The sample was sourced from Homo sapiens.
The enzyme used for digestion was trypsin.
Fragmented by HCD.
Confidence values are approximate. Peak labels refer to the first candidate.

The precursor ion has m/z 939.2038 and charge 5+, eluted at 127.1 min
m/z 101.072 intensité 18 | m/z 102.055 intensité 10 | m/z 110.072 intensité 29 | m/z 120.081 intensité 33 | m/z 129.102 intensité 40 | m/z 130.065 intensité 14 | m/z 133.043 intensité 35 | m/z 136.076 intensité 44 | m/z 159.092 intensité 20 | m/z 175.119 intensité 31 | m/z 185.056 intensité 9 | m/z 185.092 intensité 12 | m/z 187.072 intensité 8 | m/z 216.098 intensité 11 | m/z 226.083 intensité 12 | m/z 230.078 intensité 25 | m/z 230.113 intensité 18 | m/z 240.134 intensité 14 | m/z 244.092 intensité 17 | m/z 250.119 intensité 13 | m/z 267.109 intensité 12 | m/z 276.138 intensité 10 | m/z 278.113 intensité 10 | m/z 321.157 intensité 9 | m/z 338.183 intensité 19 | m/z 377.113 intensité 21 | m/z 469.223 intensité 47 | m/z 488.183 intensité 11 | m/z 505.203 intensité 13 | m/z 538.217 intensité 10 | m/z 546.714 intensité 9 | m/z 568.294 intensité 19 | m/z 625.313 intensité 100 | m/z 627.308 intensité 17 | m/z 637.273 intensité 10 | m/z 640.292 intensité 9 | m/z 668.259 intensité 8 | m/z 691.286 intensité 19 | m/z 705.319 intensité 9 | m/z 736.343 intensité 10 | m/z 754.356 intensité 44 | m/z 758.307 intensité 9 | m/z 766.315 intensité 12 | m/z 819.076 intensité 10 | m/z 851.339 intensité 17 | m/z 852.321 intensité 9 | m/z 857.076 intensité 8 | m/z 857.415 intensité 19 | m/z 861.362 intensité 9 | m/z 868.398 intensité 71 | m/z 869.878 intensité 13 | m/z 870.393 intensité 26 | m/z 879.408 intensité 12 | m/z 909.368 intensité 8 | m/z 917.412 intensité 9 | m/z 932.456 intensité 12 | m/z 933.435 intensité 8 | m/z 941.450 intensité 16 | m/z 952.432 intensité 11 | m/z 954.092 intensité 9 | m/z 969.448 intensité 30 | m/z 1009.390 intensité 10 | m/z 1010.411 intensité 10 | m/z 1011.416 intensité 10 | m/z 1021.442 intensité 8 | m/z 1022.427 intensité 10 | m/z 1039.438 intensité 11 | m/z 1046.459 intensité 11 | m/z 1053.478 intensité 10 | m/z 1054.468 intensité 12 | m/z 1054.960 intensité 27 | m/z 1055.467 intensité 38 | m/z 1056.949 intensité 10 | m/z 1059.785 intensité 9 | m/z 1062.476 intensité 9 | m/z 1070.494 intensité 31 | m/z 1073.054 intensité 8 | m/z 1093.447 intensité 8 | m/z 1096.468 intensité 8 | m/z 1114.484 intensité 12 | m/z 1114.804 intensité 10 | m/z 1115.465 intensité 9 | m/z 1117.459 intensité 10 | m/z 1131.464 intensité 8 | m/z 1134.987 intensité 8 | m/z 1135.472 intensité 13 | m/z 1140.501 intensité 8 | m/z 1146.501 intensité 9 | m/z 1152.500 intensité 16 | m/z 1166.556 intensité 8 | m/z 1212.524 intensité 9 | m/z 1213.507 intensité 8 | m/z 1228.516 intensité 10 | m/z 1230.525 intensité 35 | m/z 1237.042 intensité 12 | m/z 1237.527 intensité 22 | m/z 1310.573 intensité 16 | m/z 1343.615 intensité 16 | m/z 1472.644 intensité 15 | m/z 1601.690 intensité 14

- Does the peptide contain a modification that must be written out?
  Yes, modified as follows: oxidation on M3, carbamidomethylation on C6, carbamidomethylation on C21 and carbamidomethylation on C30.

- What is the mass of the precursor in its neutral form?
  It comes to 4690.983 Da, via (m/z − 1.00728) × 5.

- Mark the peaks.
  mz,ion
101.072,Q immonium
102.055,E immonium
110.072,H immonium
120.081,F immonium
133.043,C(cam) immonium
136.076,Y immonium
159.092,W immonium
175.119,y1
187.072,DA internal
216.098,TN internal
230.078,b2
230.113,TQ internal
244.092,DQ internal
250.119,NY-28 internal
267.109,HE internal
276.138,y4-17^2
278.113,NY internal
321.157,y2-17
338.183,y2
377.113,b3
469.223,y3
488.183,b4-17
505.203,b4
546.714,b9-18^2
568.294,y4
625.313,y5
637.273,PMAAHE internal
668.259,b11-17^2
691.286,b5
736.343,y6-18
754.356,y6
758.307,b12^2
851.339,b14^2
861.362,y14-17^2
868.398,y7
869.878,y14^2
952.432,y8-17
969.448,y8
1009.390,b8
1021.442,y26^3
1046.459,y18-17^2
1053.478,y9-17
1054.960,y18^2
1055.467,y18^2 iso1
1059.785,y27^3
1070.494,y9
1134.987,y19^2
1212.524,b20^2
1213.507,y10-17
1228.516,y31^3
1230.525,y10
1237.042,y21^2
1310.573,y22^2
1343.615,y11
1472.644,y12
1601.690,y13

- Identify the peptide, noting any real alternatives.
  DNM[Oxidation]KWC[Carbamidomethyl]GTTQNYDADQKFGFC[Carbamidomethyl]PMAAHEEIC[Carbamidomethyl]TTNEGVMYR
Probability correct: 99%
Could also be: none

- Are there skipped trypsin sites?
  2, namely after K4 and K17.